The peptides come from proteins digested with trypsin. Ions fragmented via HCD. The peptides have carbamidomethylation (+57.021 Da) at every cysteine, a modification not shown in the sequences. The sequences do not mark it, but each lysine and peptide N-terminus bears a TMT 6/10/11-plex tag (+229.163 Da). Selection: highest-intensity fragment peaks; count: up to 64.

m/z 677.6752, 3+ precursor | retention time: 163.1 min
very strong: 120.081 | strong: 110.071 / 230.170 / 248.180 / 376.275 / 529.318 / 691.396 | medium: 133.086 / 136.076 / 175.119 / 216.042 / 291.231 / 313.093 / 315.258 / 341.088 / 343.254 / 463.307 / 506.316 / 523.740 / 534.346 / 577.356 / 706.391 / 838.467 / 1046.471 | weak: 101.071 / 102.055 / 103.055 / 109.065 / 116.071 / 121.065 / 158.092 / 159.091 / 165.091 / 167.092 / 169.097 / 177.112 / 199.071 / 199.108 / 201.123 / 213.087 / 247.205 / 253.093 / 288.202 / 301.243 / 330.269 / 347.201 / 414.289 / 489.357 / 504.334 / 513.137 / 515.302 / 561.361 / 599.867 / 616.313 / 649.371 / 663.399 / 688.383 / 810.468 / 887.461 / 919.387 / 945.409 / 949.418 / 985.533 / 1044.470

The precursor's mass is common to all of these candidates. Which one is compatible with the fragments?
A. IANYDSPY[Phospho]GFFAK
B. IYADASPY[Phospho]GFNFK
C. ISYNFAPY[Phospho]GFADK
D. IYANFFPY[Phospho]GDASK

Select D (IYANFFPY[Phospho]GDASK).

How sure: firm, 99%
Peak labels: 120.081 = imm. F | 230.170 = cleaved tag | 691.396 = b4 | 376.275 = y1 | 216.042 = imm. Y(ph) | 136.076 = imm. Y | 343.254 = b1 | 838.467 = b5 | 313.093 = int(PY[Phospho]-CO) | 341.088 = int(PY[Phospho]) | 506.316 = b2 | 577.356 = b3 | 706.391 = y5 | 534.346 = y3 | 1046.471 = y7 | 463.307 = y2 | 315.258 = a1 | 523.740 = y7²⁺ | 949.418 = y6 | 810.468 = a5 | 985.533 = b6 | 663.399 = a4 | 513.137 = int(PY[Phospho]GD) | 688.383 = y5-H2O | 649.371 = y4